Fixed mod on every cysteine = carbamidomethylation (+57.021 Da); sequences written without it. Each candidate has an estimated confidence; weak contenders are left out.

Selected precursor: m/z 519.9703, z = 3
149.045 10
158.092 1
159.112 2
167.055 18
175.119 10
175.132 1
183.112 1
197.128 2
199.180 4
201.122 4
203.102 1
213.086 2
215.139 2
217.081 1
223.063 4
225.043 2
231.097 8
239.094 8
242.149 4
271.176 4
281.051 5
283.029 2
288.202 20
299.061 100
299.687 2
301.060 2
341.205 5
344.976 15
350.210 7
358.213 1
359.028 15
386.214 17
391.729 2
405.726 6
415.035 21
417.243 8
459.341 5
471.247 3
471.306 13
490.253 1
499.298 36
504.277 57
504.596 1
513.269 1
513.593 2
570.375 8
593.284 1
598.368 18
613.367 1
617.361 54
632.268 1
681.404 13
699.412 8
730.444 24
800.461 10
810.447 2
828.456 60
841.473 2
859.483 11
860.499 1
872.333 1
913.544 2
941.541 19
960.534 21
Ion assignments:
175.119 → y1 +R
288.202 → y2 +I
417.243 → y3 +E
504.277 → y4 +S
617.361 → y5 +I
730.444 → y6 +I
859.483 → y7 +E
960.534 → y8 +T
386.214 → b3 +RTQ
499.298 → b4 +I
598.368 → b5 +V
299.687 → b5^2
699.412 → b6 +T
350.210 → b6^2
828.456 → b7 +E
941.541 → b8 +I
158.092 → y1-NH3
271.176 → y2-NH3
841.473 → y7-H2O
681.404 → b6-H2O
341.205 → b6-H2O^2
810.447 → b7-H2O
405.726 → b7-H2O^2
471.306 → a4
570.375 → a5
800.461 → a7
913.544 → a8
183.112 → internal-VT-H2O
201.122 → internal-VT
203.102 → internal-TE-CO
213.086 → internal-TE-H2O
217.081 → internal-SE
231.097 → internal-TE
242.149 → internal-QI
Best candidate: RTQIVTEIISEIR
Reliability: confident
Other contenders: nothing close
Elemental formula: C67H120N20O22 | Calculated mass: 1556.8886 Da | Mass error: +0.3 ppm | Share of listed intensity explained: 66% | Cleavages seen: 10 of 12 | Precursor neutral mass: 1556.889 Da

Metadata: The sample is from Homo sapiens. Sample details: strain: U2OS; material: whole cell lysate; method: SILAC (light vs heavy arginine), Q Exactive Top10 DDA. The proteins had been digested by trypsin. Fragmentation type: HCD.